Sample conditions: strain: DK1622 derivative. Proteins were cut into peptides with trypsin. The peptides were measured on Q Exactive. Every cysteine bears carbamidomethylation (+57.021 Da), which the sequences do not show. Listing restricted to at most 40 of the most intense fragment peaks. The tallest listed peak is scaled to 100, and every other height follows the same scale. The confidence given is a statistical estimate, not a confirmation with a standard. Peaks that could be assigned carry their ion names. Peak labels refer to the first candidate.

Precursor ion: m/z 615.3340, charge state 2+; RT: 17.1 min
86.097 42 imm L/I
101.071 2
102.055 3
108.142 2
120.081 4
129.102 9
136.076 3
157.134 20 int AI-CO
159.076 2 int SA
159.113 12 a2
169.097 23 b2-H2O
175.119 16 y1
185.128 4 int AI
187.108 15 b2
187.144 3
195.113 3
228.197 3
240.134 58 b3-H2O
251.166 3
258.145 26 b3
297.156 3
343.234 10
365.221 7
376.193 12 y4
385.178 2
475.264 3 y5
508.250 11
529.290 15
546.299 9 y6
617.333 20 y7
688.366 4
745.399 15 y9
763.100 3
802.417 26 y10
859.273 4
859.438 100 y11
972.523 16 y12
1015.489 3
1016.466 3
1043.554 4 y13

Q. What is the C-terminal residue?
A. That is arginine (R).

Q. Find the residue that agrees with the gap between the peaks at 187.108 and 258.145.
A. Gap 71.037: alanine (A), residue mass 71.037.

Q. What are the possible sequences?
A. VSAIGGGAAAVGGSR, very strong